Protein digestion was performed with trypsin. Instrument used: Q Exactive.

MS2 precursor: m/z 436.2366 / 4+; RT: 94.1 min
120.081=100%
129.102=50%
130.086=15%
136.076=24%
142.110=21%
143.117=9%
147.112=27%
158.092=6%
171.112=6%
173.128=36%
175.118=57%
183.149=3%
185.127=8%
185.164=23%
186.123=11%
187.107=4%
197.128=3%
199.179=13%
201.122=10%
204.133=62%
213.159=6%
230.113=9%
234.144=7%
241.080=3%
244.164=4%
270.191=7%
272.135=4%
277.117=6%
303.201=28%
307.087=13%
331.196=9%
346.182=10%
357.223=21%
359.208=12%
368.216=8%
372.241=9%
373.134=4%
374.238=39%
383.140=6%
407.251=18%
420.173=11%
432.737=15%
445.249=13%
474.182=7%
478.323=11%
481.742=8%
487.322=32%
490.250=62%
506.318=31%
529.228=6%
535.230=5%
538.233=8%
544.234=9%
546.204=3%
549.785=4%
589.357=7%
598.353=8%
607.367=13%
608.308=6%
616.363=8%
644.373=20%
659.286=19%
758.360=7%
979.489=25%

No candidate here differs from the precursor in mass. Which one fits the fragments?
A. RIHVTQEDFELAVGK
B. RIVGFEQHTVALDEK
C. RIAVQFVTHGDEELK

Best fit: A

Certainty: near certain, 99%
Peak labels: 120.081 = immonium F | 129.102 = y1-H2O | 130.086 = y1-NH3 | 143.117 = AV-CO internal | 147.112 = y1 | 171.112 = AV internal | 173.128 = VT-CO internal | 185.127 = LA internal | 186.123 = y2-H2O | 187.107 = y2-NH3 | 201.122 = VT internal | 204.133 = y2 | 230.113 = TQ internal | 244.164 = y5(2+) | 270.191 = b2 | 277.117 = FE internal | 303.201 = y3 | 359.208 = b6-H2O(2+) | 368.216 = b6(2+) | 373.134 = QED internal | 374.238 = y4 | 407.251 = b3 | 432.737 = b7(2+) | 474.182 = TQED internal | 478.323 = a4 | 481.742 = b8-NH3(2+) | 487.322 = y5 | 490.250 = b8(2+) | 506.318 = b4 | 589.357 = b5-H2O | 598.353 = y6-H2O | 607.367 = b5 | 616.363 = y6 | 979.489 = b8